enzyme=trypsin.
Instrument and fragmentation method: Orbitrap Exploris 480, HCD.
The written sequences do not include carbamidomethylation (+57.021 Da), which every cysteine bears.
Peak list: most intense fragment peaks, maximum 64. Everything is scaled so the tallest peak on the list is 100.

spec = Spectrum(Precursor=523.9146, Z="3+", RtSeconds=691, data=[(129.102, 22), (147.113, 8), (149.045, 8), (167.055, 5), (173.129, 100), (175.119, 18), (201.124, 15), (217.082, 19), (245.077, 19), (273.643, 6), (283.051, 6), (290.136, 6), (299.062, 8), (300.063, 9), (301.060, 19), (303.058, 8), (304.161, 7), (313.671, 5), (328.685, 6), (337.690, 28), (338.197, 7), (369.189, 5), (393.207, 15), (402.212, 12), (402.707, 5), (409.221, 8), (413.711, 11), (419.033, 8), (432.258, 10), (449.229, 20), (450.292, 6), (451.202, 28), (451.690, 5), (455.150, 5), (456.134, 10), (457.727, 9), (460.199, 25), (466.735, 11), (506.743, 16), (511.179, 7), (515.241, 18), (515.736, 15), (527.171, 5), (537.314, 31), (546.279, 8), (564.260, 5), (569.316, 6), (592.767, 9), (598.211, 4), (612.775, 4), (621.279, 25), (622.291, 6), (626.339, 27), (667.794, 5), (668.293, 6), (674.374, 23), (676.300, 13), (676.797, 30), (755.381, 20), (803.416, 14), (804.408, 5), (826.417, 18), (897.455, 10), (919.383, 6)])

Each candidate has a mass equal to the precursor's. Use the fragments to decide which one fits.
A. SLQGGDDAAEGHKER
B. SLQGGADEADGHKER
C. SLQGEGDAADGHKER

It's A: SLQGGDDAAEGHKER. Match counts for b and y ions: 16 for A, 10 for B and 10 for C.

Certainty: 99%
Fragment ions: 175.119 (y1 +R), 304.161 (y2 +E), 432.258 (y3 +K), 569.316 (y4 +H), 626.339 (y5 +G), 313.671 (y5(2+)), 755.381 (y6 +E), 826.417 (y7 +A), 413.711 (y7(2+)), 897.455 (y8 +A), 449.229 (y8(2+)), 506.743 (y9(2+) +D), 564.260 (y10(2+) +D), 592.767 (y11(2+) +G), 621.279 (y12(2+) +G), 201.124 (b2 +SL), 369.189 (y6-H2O(2+)), 612.775 (y12-NH3(2+)), 676.300 (y13-H2O(2+)), 676.797 (y13-NH3(2+)), 173.129 (a2)